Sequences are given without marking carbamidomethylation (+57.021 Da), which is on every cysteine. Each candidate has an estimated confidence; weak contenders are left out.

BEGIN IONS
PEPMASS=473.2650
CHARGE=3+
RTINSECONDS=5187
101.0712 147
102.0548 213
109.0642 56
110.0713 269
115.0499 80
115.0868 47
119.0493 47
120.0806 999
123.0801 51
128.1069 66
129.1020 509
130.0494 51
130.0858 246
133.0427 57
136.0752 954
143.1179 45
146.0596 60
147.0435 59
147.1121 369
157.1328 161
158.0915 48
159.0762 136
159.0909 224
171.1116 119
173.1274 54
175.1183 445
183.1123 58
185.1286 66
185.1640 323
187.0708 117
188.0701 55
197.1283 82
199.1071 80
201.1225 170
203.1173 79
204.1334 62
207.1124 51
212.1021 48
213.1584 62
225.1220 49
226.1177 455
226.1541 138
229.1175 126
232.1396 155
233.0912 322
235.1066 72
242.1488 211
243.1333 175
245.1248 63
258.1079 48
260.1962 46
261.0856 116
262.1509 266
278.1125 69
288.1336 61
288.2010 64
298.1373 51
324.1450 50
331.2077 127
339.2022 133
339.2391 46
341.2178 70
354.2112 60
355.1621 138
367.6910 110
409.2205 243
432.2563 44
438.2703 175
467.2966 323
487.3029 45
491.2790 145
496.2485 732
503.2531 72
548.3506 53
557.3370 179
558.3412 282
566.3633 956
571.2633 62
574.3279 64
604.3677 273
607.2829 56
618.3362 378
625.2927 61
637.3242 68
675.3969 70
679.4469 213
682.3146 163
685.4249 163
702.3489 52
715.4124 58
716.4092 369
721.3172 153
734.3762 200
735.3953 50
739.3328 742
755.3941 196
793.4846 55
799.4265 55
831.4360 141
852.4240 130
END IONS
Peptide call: KPQLVIGGESFSR
Reliability: 99%
PTMs: none; Share of listed intensity explained: 39%; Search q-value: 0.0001; Protein: Phospholipase ABHD3 (Abhd3, Q91ZH7); Species: Mus musculus; Precursor neutral mass: 1416.773 Da; Residues the ladder does not order: K1-P2
Explained peaks: 120.0806 = F immonium; 566.3633 = b5; 739.3328 = y7; 496.2485 = y4; 175.1183 = y1; 467.2966 = b4; 262.1509 = y2; 409.2205 = y3; 679.4469 = b6; 102.0548 = E immonium; 438.2703 = int PQLV; 682.3146 = y6; 721.3172 = y7-H2O; 101.0712 = Q immonium; 226.1541 = b2; 339.2022 = int PQL; 852.4240 = y8; 341.2178 = int QLV; 245.1248 = y2-NH3; 625.2927 = y5; 354.2112 = b3; 607.2829 = y5-H2O; 793.4846 = b8; 548.3506 = b5-H2O; 158.0915 = y1-NH3

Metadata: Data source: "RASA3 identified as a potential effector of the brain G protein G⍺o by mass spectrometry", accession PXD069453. organism=Mus musculus. Experimental condition: material: whole brain lysate immunoprecipitate; treatment: anti-Gαo IP, GTPγS; dose: 100 µM nucleotide; extract: gel plug in-gel tryptic digest. Proteins were digested with trypsin. Instrument used: Q Exactive Plus. Fragmentation used: HCD.